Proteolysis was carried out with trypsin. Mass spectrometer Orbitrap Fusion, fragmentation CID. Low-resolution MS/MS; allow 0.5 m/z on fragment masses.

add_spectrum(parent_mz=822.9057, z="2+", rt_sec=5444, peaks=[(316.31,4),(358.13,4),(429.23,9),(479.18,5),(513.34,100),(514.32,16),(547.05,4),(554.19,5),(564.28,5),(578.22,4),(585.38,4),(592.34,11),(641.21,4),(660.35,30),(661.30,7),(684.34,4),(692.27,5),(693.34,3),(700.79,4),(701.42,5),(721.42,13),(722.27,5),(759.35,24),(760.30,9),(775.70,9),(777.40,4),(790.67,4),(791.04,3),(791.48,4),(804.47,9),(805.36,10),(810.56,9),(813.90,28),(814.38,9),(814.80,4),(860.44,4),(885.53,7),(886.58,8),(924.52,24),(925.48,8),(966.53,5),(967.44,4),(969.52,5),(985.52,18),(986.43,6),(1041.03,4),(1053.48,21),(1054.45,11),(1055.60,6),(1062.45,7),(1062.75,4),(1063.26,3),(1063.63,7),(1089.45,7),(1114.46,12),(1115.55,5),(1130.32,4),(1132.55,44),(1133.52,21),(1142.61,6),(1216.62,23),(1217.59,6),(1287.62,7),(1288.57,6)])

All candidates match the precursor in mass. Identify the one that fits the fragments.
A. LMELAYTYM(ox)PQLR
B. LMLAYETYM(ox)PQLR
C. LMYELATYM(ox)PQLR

B, that is, LMLAYETYM(ox)PQLR. Per candidate, the matched b and y ions number 7 for A, 13 for B and 7 for C.

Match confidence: 0.99
Marked peaks: b3 = 358.13; b4 = 429.23; y4 = 513.34; y4 13C = 514.32; a5 = 564.28; b5 = 592.34; y5 = 660.35; y5 13C = 661.30; b6 = 721.42; b6 13C = 722.27; b7-H2O = 804.47; b7-NH3 or y6-H2O = 805.36; prec-H2O++ = 813.90; y7 = 924.52; y7 13C = 925.48; b8 = 985.52; b8 13C = 986.43; y8 = 1053.48; y8 13C = 1054.45; b9-H2O = 1114.46; b9-H2O 13C = 1115.55; b9 = 1132.55; b9 13C = 1133.52; y9 = 1216.62; y9 13C = 1217.59; y10 = 1287.62; y10 13C = 1288.57